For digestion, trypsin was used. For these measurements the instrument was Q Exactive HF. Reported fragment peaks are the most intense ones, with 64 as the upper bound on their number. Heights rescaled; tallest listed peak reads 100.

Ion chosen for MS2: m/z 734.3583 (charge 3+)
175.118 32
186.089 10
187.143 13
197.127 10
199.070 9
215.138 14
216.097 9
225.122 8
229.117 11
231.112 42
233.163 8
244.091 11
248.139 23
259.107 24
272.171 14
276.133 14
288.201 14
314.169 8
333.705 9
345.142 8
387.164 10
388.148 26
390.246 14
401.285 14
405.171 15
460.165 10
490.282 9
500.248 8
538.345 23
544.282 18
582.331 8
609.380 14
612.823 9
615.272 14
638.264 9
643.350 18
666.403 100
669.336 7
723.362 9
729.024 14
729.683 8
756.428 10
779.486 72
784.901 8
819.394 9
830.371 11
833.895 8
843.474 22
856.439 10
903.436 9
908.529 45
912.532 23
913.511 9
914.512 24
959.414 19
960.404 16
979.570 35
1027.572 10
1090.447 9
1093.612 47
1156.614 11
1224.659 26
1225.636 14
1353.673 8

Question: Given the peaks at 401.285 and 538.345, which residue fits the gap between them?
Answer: It works out to 137.060, which fits histidine (H) (residue mass 137.059).

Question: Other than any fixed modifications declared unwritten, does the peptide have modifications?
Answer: None to report.

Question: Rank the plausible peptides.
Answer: {"QFELDTNEMNAEIGAHILR": "99%"}

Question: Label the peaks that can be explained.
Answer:
175.118 y1 +R
288.201 y2 +L
401.285 y3 +I
538.345 y4 +H
609.380 y5 +A
666.403 y6 +G
333.705 y6++
779.486 y7 +I
390.246 y7++
908.529 y8 +E
979.570 y9 +A
490.282 y9++
1093.612 y10 +N
1224.659 y11 +M
612.823 y11++
1353.673 y12 +E
784.901 y14++ +TN
276.133 b2 +QF
405.171 b3 +E
833.895 y15-NH3++
259.107 b2-NH3
387.164 b3-H2O
388.148 b3-NH3
500.248 b4-H2O
615.272 b5-H2O
830.371 b7-H2O
959.414 b8-H2O
960.404 b8-NH3
1090.447 b9-H2O
248.139 a2
186.089 int NA
216.097 int TN
229.117 int LD
244.091 int NE
314.169 int AEI
345.142 int TNE
460.165 int DTNE

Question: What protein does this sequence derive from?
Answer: Probable tRNA sulfurtransferase (thiI, A0ABM5M066), residues 116 to 134.

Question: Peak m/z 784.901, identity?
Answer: The peak at m/z 784.901 is assigned to y14++, which represents the last 14 residues (TNEMNAEIGAHILR), charge 2+.